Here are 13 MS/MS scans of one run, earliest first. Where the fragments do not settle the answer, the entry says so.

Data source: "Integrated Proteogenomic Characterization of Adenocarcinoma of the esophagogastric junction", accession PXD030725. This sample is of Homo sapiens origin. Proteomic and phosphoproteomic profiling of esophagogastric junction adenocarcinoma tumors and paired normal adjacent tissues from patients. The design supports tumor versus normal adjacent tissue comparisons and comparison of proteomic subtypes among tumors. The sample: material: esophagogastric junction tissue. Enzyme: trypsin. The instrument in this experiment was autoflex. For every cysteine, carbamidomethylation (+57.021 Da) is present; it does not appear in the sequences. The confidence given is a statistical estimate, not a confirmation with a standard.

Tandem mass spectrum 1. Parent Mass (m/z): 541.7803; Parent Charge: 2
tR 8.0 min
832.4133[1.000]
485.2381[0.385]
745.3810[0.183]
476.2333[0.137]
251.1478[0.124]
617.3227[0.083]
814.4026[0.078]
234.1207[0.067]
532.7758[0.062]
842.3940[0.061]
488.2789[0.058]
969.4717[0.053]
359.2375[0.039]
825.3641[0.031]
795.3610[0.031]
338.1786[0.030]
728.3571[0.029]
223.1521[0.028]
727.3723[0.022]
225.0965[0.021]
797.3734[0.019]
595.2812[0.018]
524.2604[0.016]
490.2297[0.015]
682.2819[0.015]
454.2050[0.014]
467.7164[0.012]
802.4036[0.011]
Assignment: IHSQEEALR [0.99]
Modified residues: none | Elemental formula: C45H75N15O16
Assignments: {"223.1521": "a2", "225.0965": "int HS", "251.1478": "b2", "338.1786": "b3", "359.2375": "y3", "476.2333": "y8-H2O++", "485.2381": "y8++", "488.2789": "y4", "532.7758": "p-H2O++", "595.2812": "b5", "617.3227": "y5", "727.3723": "y6-H2O", "728.3571": "y6-NH3", "745.3810": "y6", "795.3610": "b7", "814.4026": "y7-H2O", "832.4133": "y7", "969.4717": "y8"}

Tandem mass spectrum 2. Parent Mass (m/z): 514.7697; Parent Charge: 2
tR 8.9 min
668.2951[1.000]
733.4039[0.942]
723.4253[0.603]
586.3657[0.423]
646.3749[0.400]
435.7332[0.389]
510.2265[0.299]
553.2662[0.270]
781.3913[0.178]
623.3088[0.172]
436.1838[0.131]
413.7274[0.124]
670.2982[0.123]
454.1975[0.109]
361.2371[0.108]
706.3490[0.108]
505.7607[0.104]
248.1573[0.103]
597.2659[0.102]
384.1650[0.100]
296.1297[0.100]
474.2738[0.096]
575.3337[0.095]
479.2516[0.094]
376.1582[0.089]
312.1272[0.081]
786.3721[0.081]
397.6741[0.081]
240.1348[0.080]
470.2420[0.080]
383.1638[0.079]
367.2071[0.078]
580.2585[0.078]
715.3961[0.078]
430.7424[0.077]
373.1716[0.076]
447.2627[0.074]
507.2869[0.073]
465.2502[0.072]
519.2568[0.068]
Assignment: ASHSAVDITK [0.99]
Modified residues: none | Elemental formula: C43H73N13O16
Assignments: {"248.1573": "y2", "296.1297": "b3", "312.1272": "int SHS", "361.2371": "y3", "367.2071": "y7++", "373.1716": "int SAVD", "383.1638": "b4", "435.7332": "y8++", "436.1838": "b5-H2O", "454.1975": "b5", "470.2420": "y9-H2O++", "479.2516": "y9++", "505.7607": "p-H2O++", "553.2662": "b6", "575.3337": "y5", "646.3749": "y6", "668.2951": "b7", "715.3961": "y7-H2O", "733.4039": "y7", "781.3913": "b8"}

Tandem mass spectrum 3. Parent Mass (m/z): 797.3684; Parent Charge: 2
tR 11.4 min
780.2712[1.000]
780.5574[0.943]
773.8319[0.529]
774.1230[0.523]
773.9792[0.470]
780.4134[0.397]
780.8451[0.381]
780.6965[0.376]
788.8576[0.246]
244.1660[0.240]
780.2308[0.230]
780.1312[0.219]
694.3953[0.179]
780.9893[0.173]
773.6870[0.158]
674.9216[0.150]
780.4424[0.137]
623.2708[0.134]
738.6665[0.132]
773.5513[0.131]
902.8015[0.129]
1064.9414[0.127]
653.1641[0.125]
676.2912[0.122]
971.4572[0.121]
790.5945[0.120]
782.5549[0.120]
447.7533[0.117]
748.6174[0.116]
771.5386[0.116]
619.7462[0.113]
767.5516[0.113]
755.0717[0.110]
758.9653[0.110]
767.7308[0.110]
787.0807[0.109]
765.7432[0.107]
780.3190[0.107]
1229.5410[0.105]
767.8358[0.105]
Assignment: NHLEEHTDTCLPK [0.90]
Modified residues: only the fixed ones | Elemental formula: C66H104N20O24S
Assignments: {"244.1660": "y2", "623.2708": "b5", "788.8576": "p-NH3++", "971.4572": "y8", "1229.5410": "y10"}

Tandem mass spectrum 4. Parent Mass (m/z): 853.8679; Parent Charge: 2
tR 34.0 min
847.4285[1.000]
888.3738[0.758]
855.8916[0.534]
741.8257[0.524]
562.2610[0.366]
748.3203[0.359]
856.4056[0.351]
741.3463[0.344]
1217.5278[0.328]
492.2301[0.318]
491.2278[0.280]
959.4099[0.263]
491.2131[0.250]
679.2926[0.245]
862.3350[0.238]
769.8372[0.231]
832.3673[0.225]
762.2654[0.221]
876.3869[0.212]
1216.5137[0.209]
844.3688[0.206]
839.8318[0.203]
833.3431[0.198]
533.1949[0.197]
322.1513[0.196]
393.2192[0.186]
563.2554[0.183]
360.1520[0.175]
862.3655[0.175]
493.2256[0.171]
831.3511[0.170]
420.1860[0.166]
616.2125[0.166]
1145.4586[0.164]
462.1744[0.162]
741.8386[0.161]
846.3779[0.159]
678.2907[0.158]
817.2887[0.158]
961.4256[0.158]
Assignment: [Gln->pyro-Glu]-QGGPPAADAAGPDDMEPK [0.90]
Modified residues: cyclisation to pyroglutamate on the N-terminus | Elemental formula: C71H107N19O28S
Assignments: {"420.1860": "b5", "491.2278": "b6", "562.2610": "b7", "748.3203": "b9", "769.8372": "y16++", "831.3511": "y7", "876.3869": "b11", "888.3738": "y8", "959.4099": "y9", "1145.4586": "y11", "1216.5137": "y12"}

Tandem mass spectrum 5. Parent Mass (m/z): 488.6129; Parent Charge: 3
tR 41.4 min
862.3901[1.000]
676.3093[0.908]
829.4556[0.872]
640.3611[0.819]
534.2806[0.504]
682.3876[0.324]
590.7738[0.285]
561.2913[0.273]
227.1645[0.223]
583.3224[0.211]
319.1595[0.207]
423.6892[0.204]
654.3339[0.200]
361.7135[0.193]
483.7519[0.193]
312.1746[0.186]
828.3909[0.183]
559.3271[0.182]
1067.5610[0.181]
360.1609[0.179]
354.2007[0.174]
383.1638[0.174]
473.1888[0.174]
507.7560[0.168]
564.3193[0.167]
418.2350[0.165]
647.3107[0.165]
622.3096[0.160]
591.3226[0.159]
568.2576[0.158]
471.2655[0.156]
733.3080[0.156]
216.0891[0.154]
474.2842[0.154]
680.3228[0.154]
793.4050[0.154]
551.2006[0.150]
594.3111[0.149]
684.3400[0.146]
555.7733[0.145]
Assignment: ALVITHFVHVAEK [0.99]
Modified residues: none | Elemental formula: C69H110N18O17
Assignments: {"534.2806": "y9++", "559.3271": "b10++", "583.3224": "y5", "640.3611": "y11++", "682.3876": "y6", "829.4556": "y7", "1067.5610": "y9"}

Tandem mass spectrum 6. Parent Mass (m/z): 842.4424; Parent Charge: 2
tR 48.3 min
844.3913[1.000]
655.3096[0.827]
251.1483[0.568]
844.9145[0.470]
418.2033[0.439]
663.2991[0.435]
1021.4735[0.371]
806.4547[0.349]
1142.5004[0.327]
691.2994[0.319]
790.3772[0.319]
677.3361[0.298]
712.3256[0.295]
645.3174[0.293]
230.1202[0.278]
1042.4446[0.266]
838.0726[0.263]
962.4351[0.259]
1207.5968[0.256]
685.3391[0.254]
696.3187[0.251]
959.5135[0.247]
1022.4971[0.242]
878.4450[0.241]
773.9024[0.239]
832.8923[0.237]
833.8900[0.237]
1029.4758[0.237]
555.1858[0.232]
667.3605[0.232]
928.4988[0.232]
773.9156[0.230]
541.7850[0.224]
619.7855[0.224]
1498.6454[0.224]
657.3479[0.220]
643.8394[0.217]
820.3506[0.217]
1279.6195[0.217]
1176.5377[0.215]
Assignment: HLGAVNTIVFVDENR [0.90]
Modified residues: none | Elemental formula: C74H118N22O23
Assignments: {"251.1483": "b2", "418.2033": "y3", "773.9156": "y14++", "806.4547": "b8", "878.4450": "y7"}

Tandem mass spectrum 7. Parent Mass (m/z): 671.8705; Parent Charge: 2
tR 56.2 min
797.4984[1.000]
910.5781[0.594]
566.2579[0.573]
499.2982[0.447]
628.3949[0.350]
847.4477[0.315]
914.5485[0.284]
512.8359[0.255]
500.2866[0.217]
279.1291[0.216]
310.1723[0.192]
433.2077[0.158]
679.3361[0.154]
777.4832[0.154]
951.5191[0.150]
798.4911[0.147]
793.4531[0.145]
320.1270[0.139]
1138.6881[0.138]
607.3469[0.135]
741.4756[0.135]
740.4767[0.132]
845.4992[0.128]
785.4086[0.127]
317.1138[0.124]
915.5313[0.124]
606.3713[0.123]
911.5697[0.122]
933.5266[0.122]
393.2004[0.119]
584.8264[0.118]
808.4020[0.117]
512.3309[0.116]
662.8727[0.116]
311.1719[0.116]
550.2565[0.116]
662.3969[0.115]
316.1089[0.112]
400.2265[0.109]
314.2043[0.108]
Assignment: EDAIHLAGLIYK [0.99]
Modified residues: none | Elemental formula: C62H99N15O18
Assignments: {"310.1723": "y2", "316.1089": "b3", "566.2579": "b5", "607.3469": "y11++", "662.8727": "p-H2O++", "679.3361": "b6", "777.4832": "y7", "914.5485": "y8"}
Probably co-isolated: GFDILGIKPVQR, charge 2, m/z 671.89; its peaks: b4 433.2077, y4 499.2982, y6 740.4767, y7 797.4984, y8 910.5781, y10 1138.6881

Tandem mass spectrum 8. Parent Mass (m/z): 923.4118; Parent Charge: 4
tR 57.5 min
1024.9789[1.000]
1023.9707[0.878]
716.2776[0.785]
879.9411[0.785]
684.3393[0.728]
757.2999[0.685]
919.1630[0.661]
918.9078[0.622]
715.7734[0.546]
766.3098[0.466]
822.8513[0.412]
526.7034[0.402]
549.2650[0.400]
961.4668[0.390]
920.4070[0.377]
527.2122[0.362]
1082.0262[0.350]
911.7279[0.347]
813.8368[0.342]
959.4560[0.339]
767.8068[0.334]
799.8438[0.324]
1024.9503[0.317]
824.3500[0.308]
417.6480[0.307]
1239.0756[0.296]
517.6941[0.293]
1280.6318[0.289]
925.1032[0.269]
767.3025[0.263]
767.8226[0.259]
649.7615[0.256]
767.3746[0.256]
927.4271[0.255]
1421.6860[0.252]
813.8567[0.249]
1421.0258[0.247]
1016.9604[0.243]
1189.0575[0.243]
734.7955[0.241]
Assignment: CHCHQQSLYTDTICEINYSAIHPGLCEDLR [0.60]
Assignments: {"417.6480": "b6-NH3++", "517.6941": "b8-NH3++", "649.7615": "b10-NH3++", "684.3393": "y12++", "715.7734": "b11++", "716.2776": "b11++ isotope", "757.2999": "b12-H2O++", "766.3098": "b12++", "813.8368": "b13-H2O++", "822.8513": "b13++", "918.9078": "p-H2O++++", "919.1630": "p-NH3++++", "959.4560": "y8", "1023.9707": "y17++", "1239.0756": "y21++", "1280.6318": "y11"}

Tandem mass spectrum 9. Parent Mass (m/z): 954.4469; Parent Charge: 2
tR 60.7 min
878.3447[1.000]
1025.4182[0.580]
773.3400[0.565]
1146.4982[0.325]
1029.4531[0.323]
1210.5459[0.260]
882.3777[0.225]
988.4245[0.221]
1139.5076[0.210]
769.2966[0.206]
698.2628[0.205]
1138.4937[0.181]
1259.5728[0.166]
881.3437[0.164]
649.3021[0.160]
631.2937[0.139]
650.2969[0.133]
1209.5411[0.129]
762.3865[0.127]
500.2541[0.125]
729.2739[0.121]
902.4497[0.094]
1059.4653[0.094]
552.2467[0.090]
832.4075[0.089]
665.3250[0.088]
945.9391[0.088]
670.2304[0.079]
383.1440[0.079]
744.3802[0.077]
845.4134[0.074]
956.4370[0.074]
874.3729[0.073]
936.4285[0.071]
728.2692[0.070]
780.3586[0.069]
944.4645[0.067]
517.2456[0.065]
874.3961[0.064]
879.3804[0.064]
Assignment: SMVMSLLSANTPEEDQR [0.90]
Modified residues: none | Elemental formula: C77H130N22O30S2
Assignments: {"631.2937": "b6-H2O", "649.3021": "b6", "744.3802": "b7-H2O", "762.3865": "b7", "773.3400": "y6", "845.4134": "y15++", "902.4497": "b9-H2O", "988.4245": "y8", "1059.4653": "y9", "1146.4982": "y10", "1259.5728": "y11"}
Probably co-isolated: GCSMYVALFPCNECAK, charge 2, m/z 953.90; its peaks: b6 698.2628, b7 769.2966, y7 878.3447, b8 882.3777, y8 1025.4182, b9 1029.4531, y9 1138.4937, y10 1209.5411

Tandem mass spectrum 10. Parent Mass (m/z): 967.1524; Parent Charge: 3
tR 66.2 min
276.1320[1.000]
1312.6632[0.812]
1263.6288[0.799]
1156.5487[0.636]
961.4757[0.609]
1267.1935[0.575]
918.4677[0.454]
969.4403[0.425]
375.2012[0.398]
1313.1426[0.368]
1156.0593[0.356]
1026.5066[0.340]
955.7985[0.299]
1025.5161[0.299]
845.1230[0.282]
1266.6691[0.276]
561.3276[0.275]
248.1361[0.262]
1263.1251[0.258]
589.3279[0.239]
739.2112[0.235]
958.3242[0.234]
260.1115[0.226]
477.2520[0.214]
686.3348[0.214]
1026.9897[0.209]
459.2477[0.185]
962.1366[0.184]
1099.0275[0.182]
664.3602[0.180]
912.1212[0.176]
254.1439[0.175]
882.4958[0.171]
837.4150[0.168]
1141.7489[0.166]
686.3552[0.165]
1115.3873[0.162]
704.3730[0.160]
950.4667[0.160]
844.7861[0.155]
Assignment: FQVTLNFWEESHGSSHTPQNLITVK [0.60]
Assignments: {"248.1361": "a2", "276.1320": "b2", "375.2012": "b3", "589.3279": "b5", "686.3552": "b6-NH3", "961.4757": "p-NH3+++", "1025.5161": "y18++", "1099.0275": "y19++", "1156.0593": "y20++", "1263.1251": "y22++", "1312.6632": "y23++"}

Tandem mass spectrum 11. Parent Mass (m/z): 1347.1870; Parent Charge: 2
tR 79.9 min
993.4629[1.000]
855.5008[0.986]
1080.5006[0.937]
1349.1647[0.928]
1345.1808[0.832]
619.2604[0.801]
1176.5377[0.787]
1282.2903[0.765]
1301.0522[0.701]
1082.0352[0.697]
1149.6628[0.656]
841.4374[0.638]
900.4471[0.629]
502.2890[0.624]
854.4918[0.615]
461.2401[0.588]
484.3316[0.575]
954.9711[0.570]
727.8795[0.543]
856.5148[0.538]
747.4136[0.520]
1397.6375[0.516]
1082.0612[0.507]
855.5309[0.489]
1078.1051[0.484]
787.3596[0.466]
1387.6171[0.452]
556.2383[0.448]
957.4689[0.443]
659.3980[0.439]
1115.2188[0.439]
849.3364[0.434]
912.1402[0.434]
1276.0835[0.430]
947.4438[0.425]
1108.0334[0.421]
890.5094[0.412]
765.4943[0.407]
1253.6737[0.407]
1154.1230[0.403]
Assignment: NSSSGVSPLYSPVSFCGIPVGVLQNK [0.60] / PGATLASQPRPPVQGRSTSQQGEESK [0.10]
Assignments for the first candidate: {"502.2890": "y4", "619.2604": "b7", "1176.5377": "b12"}

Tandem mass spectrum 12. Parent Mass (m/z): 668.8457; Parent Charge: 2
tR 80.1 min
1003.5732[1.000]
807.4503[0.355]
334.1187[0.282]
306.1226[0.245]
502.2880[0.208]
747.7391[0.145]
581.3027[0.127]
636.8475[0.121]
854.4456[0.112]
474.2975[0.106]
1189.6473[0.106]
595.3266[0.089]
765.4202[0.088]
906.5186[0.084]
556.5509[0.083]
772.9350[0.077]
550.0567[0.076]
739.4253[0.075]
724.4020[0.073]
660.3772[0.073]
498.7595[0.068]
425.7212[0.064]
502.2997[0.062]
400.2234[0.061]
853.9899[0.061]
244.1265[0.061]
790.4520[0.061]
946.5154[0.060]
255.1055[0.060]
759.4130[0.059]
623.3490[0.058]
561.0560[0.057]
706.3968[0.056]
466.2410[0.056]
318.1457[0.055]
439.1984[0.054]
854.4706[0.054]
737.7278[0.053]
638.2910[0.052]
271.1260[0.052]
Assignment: M[Oxidation]WPVFWTVVR [0.99]
Modified residues: oxidation on M1 | Elemental formula: C66H93N15O13S
Assignments: {"306.1226": "a2", "334.1187": "b2", "466.2410": "b4-CH4SO", "474.2975": "y4", "502.2880": "y8++", "595.3266": "y9++", "636.8475": "p-CH4SO++", "660.3772": "y5", "807.4503": "y6", "906.5186": "y7", "1003.5732": "y8", "1189.6473": "y9"}

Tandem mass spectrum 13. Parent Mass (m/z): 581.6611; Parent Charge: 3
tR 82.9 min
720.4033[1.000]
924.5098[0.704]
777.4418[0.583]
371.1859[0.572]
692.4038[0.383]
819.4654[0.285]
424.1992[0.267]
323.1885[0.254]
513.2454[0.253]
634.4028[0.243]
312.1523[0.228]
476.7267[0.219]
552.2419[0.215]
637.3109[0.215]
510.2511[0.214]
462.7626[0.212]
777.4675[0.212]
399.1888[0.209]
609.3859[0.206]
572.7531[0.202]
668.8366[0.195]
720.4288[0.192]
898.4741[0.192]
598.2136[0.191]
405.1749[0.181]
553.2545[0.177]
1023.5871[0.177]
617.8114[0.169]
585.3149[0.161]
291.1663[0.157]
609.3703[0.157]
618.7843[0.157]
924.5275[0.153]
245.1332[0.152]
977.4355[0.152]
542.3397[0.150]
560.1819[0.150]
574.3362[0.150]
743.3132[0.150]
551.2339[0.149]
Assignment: LHLLDQVFFQELLK [0.60]
Assignments: {"405.1749": "int FQE", "462.7626": "y7++", "552.2419": "int FFQE", "574.3362": "b5-H2O", "692.4038": "a6", "720.4033": "b6", "777.4418": "y6", "819.4654": "b7", "924.5275": "y7", "1023.5871": "y8"}